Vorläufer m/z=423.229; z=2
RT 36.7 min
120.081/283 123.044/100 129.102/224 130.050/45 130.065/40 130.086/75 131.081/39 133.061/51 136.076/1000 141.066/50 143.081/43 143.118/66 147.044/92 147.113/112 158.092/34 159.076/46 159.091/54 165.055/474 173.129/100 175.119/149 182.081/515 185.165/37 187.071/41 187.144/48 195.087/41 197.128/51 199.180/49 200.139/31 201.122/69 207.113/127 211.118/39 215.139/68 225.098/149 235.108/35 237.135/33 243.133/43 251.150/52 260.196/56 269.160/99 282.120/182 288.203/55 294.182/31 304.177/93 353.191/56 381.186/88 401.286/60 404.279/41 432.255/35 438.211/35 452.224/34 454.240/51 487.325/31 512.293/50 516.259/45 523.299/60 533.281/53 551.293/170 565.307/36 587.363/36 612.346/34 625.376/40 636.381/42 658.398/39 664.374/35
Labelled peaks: 182.081 y1 +Y | 225.098 b2 +SH | 282.120 b3 +G | 381.186 b4 +V | 551.293 b6 +LG | 664.374 b7 +L | 533.281 b6-H2O | 353.191 a4 | 523.299 a6 | 636.381 a7 | 136.076 Y immonium
Putative IDs: {"SHGVLGLY": "95%"}
Mods: none; Intensity explained: 39%; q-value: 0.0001; Source protein: Tricarboxylate transport protein, mitochondrial (Slc25a1, Q8JZU2); Taxon: Mus musculus; Neutral mass: 844.443 Da; Cleavage: one end was not made by the enzyme

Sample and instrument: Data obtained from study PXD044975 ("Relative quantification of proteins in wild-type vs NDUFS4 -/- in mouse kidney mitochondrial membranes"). Sampled organism(s): Mus musculus. Sample conditions: material: kidney mitochondrial membranes; genotype: Ndufs4 knockout (-/-); health: Leigh syndrome model; time: age 4-5 weeks. Protein digestion was performed with trypsin. Fragment spectra were generated by HCD and measured on Q Exactive HF.